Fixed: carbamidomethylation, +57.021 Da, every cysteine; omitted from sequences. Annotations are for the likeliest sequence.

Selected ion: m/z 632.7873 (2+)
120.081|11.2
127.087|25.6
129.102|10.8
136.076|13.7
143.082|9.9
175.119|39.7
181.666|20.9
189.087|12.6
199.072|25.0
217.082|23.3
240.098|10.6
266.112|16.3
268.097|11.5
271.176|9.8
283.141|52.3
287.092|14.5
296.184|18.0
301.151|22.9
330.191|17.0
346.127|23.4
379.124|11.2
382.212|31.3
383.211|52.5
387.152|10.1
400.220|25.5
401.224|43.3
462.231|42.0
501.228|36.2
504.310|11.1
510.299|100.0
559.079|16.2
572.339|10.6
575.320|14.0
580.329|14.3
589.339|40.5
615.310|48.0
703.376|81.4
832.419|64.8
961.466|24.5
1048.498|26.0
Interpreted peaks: 175.119 y1, 462.231 y4, 575.320 y5, 703.376 y7, 832.419 y8, 961.466 y9, 1048.498 y10, 217.082 b2, 615.310 y6-NH3, 199.072 b2-H2O, 189.087 a2, 346.127 int SEE, 387.152 int EEAG
Ranking: {"ESSEEAGLSAER": "near certain, 99%"}
Molecular formula: C49H81N15O24
Calculated monoisotopic mass: 1263.5579 Da
Precursor mass error: +1.7 ppm
Cleavages seen: 7 of 11
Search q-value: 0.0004
Protein: Putative 8-oxo-dGTP diphosphatase 3 (mutT3, P9WIX9)
Precursor neutral mass: 1263.560 Da
Residues whose order the peaks leave open: E1-S2, A6-G7, S9-E11

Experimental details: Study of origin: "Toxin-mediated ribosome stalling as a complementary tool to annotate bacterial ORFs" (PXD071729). The analysed material came from Mycobacterium tuberculosis H37Rv. Cleaved with trypsin. The spectra were recorded on Orbitrap Eclipse.